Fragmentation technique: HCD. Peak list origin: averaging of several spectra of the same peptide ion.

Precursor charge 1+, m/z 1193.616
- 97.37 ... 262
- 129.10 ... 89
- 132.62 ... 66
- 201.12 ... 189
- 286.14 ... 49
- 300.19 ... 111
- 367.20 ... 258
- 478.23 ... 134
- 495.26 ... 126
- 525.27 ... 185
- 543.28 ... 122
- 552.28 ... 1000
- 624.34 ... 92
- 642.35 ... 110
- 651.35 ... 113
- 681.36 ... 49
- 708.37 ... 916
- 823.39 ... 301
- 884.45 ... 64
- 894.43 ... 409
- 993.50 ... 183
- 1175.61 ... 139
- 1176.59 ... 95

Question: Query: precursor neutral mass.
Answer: (m/z − 1.00728) × 1 = 1192.609 Da.

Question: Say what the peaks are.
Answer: {"129.10": "y1-H2O", "201.12": "b2", "286.14": "VAD internal", "300.19": "b3", "367.20": "y3", "495.26": "y4", "525.27": "b6-H2O", "543.28": "b6", "552.28": "y5", "624.34": "b7-H2O", "642.35": "b7", "651.35": "y6", "681.36": "b8-H2O", "708.37": "y7", "823.39": "y8", "884.45": "b10", "894.43": "y9", "993.50": "y10", "1175.61": "p-H2O", "1176.59": "p-NH3"}

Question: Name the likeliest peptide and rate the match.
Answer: TVVADGVGQGYK (confidence 0.99)

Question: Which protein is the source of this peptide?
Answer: UPF0325 protein YaeH (yaeH, P62768), residues 56 to 67.

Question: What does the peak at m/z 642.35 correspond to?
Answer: Identity of m/z 642.35: b7 - the first 7 residues (TVVADGV), charge 1+.

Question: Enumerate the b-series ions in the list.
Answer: b2, b3, b6, b7 and b10.